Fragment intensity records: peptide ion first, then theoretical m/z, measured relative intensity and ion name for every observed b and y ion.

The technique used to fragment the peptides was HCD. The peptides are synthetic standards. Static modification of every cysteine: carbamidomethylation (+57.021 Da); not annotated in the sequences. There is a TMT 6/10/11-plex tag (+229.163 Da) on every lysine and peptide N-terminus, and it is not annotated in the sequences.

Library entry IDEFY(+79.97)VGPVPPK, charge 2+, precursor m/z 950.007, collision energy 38
m/z: 343.254, relInt: 11, ann: b1
m/z: 376.276, relInt: 50, ann: y1
m/z: 458.281, relInt: 31, ann: b2
m/z: 473.328, relInt: 23, ann: y2
m/z: 570.381, relInt: 100, ann: y3
m/z: 587.324, relInt: 16, ann: b3
m/z: 669.450, relInt: 1, ann: y4
m/z: 734.392, relInt: 16, ann: b4
m/z: 766.502, relInt: 2, ann: y5
m/z: 823.524, relInt: 7, ann: y6
m/z: 922.592, relInt: 2, ann: y7
m/z: 977.422, relInt: 18, ann: b5
m/z: 1076.490, relInt: 10, ann: b6
m/z: 1133.512, relInt: 11, ann: b7
m/z: 1230.565, relInt: 2, ann: b8
m/z: 1329.633, relInt: 8, ann: b9

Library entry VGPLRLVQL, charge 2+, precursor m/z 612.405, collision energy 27
m/z: 260.160, relInt: 23, ann: y2
m/z: 329.239, relInt: 64, ann: b1
m/z: 359.229, relInt: 5, ann: y3
m/z: 376.753, relInt: 17, ann: b5²⁺
m/z: 386.260, relInt: 14, ann: b2
m/z: 433.295, relInt: 9, ann: b6²⁺
m/z: 482.829, relInt: 28, ann: b7²⁺
m/z: 546.858, relInt: 100, ann: b8²⁺
m/z: 838.551, relInt: 8, ann: y7
m/z: 895.572, relInt: 42, ann: y8
m/z: 964.651, relInt: 5, ann: b7

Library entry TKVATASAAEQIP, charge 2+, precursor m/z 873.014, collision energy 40
m/z: 116.071, relInt: 11, ann: y1
m/z: 229.155, relInt: 4, ann: y2
m/z: 331.218, relInt: 5, ann: b1
m/z: 515.837, relInt: 40, ann: b6²⁺
m/z: 559.353, relInt: 97, ann: b7²⁺
m/z: 594.871, relInt: 99, ann: b8²⁺
m/z: 630.390, relInt: 100, ann: b9²⁺
m/z: 688.476, relInt: 11, ann: b2
m/z: 694.911, relInt: 65, ann: b10²⁺
m/z: 758.940, relInt: 22, ann: b11²⁺
m/z: 787.544, relInt: 8, ann: b3
m/z: 858.581, relInt: 11, ann: b4
m/z: 959.629, relInt: 10, ann: b5
m/z: 1030.666, relInt: 10, ann: b6
m/z: 1117.698, relInt: 11, ann: b7
m/z: 1188.735, relInt: 11, ann: b8
m/z: 1259.772, relInt: 8, ann: b9
m/z: 1388.815, relInt: 12, ann: b10

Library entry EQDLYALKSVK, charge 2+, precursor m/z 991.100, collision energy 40
m/z: 359.213, relInt: 28, ann: b1
m/z: 376.276, relInt: 33, ann: y1
m/z: 475.344, relInt: 10, ann: y2
m/z: 487.271, relInt: 12, ann: b2
m/z: 516.863, relInt: 2, ann: y5²⁺
m/z: 552.381, relInt: 3, ann: y6²⁺
m/z: 562.376, relInt: 23, ann: y3
m/z: 602.298, relInt: 100, ann: b3
m/z: 633.913, relInt: 3, ann: y7²⁺
m/z: 690.455, relInt: 10, ann: y8²⁺
m/z: 710.416, relInt: 7, ann: b8²⁺
m/z: 715.382, relInt: 30, ann: b4
m/z: 747.968, relInt: 1, ann: y9²⁺
m/z: 753.932, relInt: 5, ann: b9²⁺
m/z: 811.998, relInt: 3, ann: y10²⁺
m/z: 878.446, relInt: 34, ann: b5
m/z: 919.634, relInt: 18, ann: y4
m/z: 949.483, relInt: 38, ann: b6
m/z: 1032.718, relInt: 12, ann: y5
m/z: 1062.567, relInt: 19, ann: b7
m/z: 1103.755, relInt: 14, ann: y6
m/z: 1266.819, relInt: 9, ann: y7
m/z: 1379.903, relInt: 10, ann: y8
m/z: 1419.825, relInt: 8, ann: b8
m/z: 1494.930, relInt: 3, ann: y9
m/z: 1506.857, relInt: 4, ann: b9
m/z: 1605.925, relInt: 3, ann: b10
m/z: 1622.988, relInt: 2, ann: y10

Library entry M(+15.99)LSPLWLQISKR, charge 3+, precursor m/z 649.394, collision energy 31
m/z: 685.430, relInt: 100, ann: y9²⁺
m/z: 728.945, relInt: 50, ann: y10²⁺
m/z: 785.488, relInt: 100, ann: y11²⁺
m/z: 787.459, relInt: 100, ann: b5

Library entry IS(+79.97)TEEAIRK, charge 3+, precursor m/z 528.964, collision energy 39
m/z: 266.692, relInt: 6, ann: y2²⁺
m/z: 323.234, relInt: 6, ann: y3²⁺
m/z: 343.254, relInt: 29, ann: b1
m/z: 358.753, relInt: 100, ann: y4²⁺
m/z: 376.276, relInt: 73, ann: y1
m/z: 423.274, relInt: 81, ann: y5²⁺
m/z: 487.795, relInt: 9, ann: y6²⁺
m/z: 538.319, relInt: 44, ann: y7²⁺
m/z: 740.343, relInt: 7, ann: b4
m/z: 869.385, relInt: 7, ann: b5
m/z: 940.423, relInt: 5, ann: b6

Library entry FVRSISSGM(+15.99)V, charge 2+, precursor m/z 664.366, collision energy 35
m/z: 265.122, relInt: 25, ann: y2
m/z: 377.239, relInt: 25, ann: b1
m/z: 503.798, relInt: 25, ann: b7²⁺
m/z: 532.309, relInt: 75, ann: b8²⁺
m/z: 605.826, relInt: 100, ann: b9²⁺

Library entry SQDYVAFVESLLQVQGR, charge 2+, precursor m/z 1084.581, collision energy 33
m/z: 175.119, relInt: 10, ann: y1
m/z: 232.140, relInt: 6, ann: y2
m/z: 317.202, relInt: 18, ann: b1
m/z: 360.199, relInt: 8, ann: y3
m/z: 445.261, relInt: 13, ann: b2
m/z: 459.267, relInt: 8, ann: y4
m/z: 560.288, relInt: 100, ann: b3
m/z: 587.326, relInt: 9, ann: y5
m/z: 700.410, relInt: 9, ann: y6
m/z: 723.351, relInt: 44, ann: b4
m/z: 813.494, relInt: 5, ann: y7
m/z: 822.419, relInt: 43, ann: b5
m/z: 893.457, relInt: 44, ann: b6
m/z: 900.526, relInt: 28, ann: y8
m/z: 1029.569, relInt: 20, ann: y9
m/z: 1040.525, relInt: 33, ann: b7
m/z: 1128.637, relInt: 21, ann: y10
m/z: 1139.593, relInt: 17, ann: b8
m/z: 1268.636, relInt: 13, ann: b9
m/z: 1275.706, relInt: 29, ann: y11
m/z: 1346.743, relInt: 49, ann: y12
m/z: 1355.668, relInt: 8, ann: b10
m/z: 1445.811, relInt: 20, ann: y13
m/z: 1468.752, relInt: 4, ann: b11
m/z: 1581.836, relInt: 6, ann: b12
m/z: 1608.874, relInt: 41, ann: y14
m/z: 1709.895, relInt: 3, ann: b13
m/z: 1723.901, relInt: 9, ann: y15
m/z: 1808.963, relInt: 1, ann: b14
m/z: 1851.960, relInt: 5, ann: y16
m/z: 1994.043, relInt: 3, ann: b16